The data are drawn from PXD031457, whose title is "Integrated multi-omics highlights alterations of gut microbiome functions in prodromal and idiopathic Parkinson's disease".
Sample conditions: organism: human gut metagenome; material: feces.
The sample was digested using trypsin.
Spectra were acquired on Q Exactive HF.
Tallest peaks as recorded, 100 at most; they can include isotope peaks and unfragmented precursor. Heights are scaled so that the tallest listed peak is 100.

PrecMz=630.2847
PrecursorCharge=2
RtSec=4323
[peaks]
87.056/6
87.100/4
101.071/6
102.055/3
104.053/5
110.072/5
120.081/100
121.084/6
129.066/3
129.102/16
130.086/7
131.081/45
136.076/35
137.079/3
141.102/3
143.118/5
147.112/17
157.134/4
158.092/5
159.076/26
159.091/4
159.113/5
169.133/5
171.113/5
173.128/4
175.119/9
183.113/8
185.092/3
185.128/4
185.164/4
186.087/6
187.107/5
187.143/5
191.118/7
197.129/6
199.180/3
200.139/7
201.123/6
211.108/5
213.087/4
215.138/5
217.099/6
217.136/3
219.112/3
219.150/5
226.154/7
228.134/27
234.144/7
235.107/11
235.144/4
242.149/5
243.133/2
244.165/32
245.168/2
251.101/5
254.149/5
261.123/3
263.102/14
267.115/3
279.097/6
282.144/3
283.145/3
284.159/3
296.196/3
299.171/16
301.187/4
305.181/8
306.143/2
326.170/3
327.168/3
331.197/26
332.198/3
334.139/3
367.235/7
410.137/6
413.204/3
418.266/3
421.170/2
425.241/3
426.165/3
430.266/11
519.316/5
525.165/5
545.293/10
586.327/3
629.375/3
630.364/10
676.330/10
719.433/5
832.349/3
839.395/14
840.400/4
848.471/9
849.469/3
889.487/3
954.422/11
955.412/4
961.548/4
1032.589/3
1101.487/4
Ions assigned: y1 +K = 147.112; y2 +P = 244.165; y3 +S = 331.197; y4 +V = 430.266; y5 +D = 545.293; y6 +M = 676.330; y7 +Y = 839.395; y8 +D = 954.422; y9 +F = 1101.487; b2 +SA = 159.076; b3 +F = 306.143; b4 +D = 421.170; y1-H2O = 129.102; y1-NH3 = 130.086; y2-H2O = 226.154; a2 = 131.081; internal VS-CO = 159.113; internal SP = 185.092; internal VS = 187.107; internal AF-CO = 191.118; internal AF = 219.112; internal FD-CO = 235.107; internal DY-CO = 251.101; internal FD = 263.102; internal DY = 279.097; internal VSP = 284.159; internal AFD = 334.139; internal DYM = 410.137; internal FDY = 426.165; internal DYMD = 525.165; imm. M = 104.053; imm. F = 120.081; imm. Y = 136.076; imm. F isotope = 121.084; imm. Y isotope = 137.079; y2 isotope = 245.168; y3 isotope = 332.198; y7 isotope = 840.400
Peptide candidates:
1. SAFDYMDVSPK | 0.99
Mods: none
Formula: C56H82N12O19S
Precursor error: +0.7 ppm
Share of listed intensity explained: 60%
Bond coverage: 9 of 10
Observed mass: 1258.555 Da
Order not shown by the fragments: S1-A2
Probably mixed in: INALETVTIASK/2 at m/z 630.36, with b2 = 228.134; y2 = 234.144; b3 = 299.171; y3 = 305.181; y4 = 418.266; y5 = 519.316; y7 = 719.433; y8 = 848.471; y9 = 961.548; y10 = 1032.589